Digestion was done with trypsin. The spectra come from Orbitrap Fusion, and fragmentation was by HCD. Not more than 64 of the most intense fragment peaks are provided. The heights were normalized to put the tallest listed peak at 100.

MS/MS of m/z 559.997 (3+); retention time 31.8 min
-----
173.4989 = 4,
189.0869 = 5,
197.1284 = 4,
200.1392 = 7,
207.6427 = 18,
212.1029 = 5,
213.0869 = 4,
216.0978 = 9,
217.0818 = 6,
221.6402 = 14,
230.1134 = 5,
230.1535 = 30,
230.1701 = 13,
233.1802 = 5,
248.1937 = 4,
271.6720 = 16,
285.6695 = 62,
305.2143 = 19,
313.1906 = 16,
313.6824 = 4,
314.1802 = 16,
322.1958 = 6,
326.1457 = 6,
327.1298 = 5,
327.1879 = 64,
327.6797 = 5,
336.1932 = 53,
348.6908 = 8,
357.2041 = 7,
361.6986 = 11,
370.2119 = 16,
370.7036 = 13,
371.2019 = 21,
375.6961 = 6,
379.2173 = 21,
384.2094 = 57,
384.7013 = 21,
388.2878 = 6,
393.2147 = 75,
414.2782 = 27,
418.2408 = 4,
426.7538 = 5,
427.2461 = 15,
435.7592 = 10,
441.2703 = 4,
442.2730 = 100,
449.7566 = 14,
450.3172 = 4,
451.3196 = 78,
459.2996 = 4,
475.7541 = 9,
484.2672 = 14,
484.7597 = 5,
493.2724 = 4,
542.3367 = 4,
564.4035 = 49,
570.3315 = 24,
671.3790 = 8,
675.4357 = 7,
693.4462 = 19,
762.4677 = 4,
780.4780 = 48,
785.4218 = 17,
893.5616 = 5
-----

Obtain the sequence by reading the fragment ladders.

At charge 3+, a precursor m/z of 559.997 gives a neutral mass of 1676.969 Da.

y series, C-terminal residue first, counted from water plus a proton (19.018):
y1 451.3196: +432.3018 = K(+304.21)
y2 564.4035: +113.0839 = L/I
y3 693.4462: +129.0427 = E
y4 780.4780: +87.0318 = S
y5 893.5616: +113.0836 = L/I
Step from the last y ion to MH+: 784.41 = a gap, not read here

b ladder as read from the N-terminus, with a proton (1.007) as the base:
b1 442.2730: +441.2657 = H with the terminal +304.21
b2 570.3315: +128.0585 = Q
b3 671.3790: +101.0475 = T
b4 785.4218: +114.0428 = N

Sequence matched: [+304.2071]-HQTNISELK[+304.2071] (theoretical mass 1676.971 Da). Note that the steps do not separate L from I.

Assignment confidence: 0.99
Fragment annotation: y1 +K[+304.2071] 451.3196, y2 +L 564.4035, y3 +E 693.4462, y4 +S 780.4780, y5 +I 893.5616, b1 +[+304.2071]-H 442.2730, b1++ 221.6402, b2 +Q 570.3315, b2++ 285.6695, b3 +T 671.3790, b3++ 336.1932, b4 +N 785.4218, b4++ 393.2147, b5++ +I 449.7566, b6++ +S 493.2724, y3-H2O 675.4357, y4-H2O 762.4677, b3-H2O++ 327.1879, b3-NH3++ 327.6797, b4-H2O++ 384.2094, b4-NH3++ 384.7013, b6-H2O++ 484.2672, b6-NH3++ 484.7597, a1 414.2782, a2 542.3367, int. SE-CO 189.0869, int. QT-H2O 212.1029, int. TN 216.0978, int. SE 217.0818, int. QT 230.1134, tag ion 305.2143